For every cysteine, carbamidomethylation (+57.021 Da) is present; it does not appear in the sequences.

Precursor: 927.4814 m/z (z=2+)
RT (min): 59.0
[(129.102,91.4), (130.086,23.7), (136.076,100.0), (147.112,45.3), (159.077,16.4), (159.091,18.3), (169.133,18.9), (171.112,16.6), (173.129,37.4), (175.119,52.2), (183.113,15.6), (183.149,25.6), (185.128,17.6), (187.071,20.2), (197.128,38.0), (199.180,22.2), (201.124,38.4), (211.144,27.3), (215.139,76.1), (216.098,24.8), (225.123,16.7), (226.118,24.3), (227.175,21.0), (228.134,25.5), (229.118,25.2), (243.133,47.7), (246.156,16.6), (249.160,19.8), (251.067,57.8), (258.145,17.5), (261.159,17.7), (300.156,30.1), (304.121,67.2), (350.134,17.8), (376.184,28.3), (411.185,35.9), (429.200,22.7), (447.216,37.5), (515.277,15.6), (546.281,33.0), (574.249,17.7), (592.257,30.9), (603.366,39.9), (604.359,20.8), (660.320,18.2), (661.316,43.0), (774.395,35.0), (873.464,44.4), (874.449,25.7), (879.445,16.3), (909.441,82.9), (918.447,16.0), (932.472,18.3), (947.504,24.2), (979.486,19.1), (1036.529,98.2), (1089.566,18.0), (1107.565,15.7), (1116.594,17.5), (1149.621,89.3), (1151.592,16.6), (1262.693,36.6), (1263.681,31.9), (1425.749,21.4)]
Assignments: {"y1": 147.112, "y4": 376.184, "y5": 447.216, "y6": 546.281, "y7": 661.316, "y8": 774.395, "y9": 873.464, "y10": 1036.529, "y11": 1149.621, "y12": 1262.693, "y13": 1425.749, "b2": 243.133, "b4": 429.200, "b5": 592.257, "y1-H2O": 129.102, "y1-NH3": 130.086, "b2-H2O": 225.123, "b4-H2O": 411.185, "b5-H2O": 574.249, "a2": 215.139, "int AD-CO": 159.077, "int VA": 171.112, "int LA": 185.128, "int AD": 187.071, "int II-CO": 199.180, "int ID-CO": 201.124, "int II": 227.175, "int VAG": 228.134, "int ID": 229.118, "int LAD": 300.156, "int ADY": 350.134, "Y immonium": 136.076}
Call: ELADYIIYVIDVAGGDK, firm
Formula: C85H132N18O28
Precursor mass error: +1.3 ppm
Bonds covered: 12 of 16
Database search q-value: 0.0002
Observed mass: 1852.948 Da
Stretches of unproven order: E1-L2, A3-D4, G14-D16

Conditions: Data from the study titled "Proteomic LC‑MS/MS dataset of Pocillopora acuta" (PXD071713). The origin of the sample is Pocillopora acuta. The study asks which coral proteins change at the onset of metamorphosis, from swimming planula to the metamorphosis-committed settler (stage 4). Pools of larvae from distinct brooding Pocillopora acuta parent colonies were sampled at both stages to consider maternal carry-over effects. Recorded for this sample: material: whole larvae (pool of 10); time: planula larva. Enzymatic digestion was performed using trypsin. Acquisition details: instrument Q Exactive HF, fragmentation HCD.